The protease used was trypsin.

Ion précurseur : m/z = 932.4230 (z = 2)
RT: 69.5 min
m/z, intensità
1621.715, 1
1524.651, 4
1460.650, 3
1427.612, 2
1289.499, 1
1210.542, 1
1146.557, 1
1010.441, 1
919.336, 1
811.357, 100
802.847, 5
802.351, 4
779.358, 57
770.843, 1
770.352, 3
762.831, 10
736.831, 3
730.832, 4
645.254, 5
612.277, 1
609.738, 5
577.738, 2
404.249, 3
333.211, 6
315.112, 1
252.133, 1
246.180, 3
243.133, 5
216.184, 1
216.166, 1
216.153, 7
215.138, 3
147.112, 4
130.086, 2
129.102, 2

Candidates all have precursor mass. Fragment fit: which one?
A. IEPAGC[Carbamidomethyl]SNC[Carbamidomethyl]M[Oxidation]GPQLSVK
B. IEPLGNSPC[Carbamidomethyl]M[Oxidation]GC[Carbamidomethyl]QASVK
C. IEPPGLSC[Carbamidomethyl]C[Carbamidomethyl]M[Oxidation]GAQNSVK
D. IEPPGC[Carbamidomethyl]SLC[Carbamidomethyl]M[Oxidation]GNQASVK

Candidate D. How many b and y ions does each candidate match? 8 for A, 9 for B, 10 for C and 12 for D.

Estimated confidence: very high, 99%
Peak labels: y15++ 811.357, y15-CH4SO++ 779.358, y14++ 762.831, y3 333.211, b2 243.133, y15-NH3++ 802.847, y14 1524.651, y15-H2O++ 802.351, y14-CH4SO++ 730.832, y1 147.112, y4 404.249, y2 246.180, y14-CH4SO 1460.650, a2 215.138, y13 1427.612, y1-NH3 130.086, y1-H2O 129.102, y9 1010.441, y11-CH4SO 1146.557, y15 1621.715, internal PPG 252.133, internal PPGC[Carbamidomethyl]SL 612.277, y11 1210.542, internal PGC[Carbamidomethyl] 315.112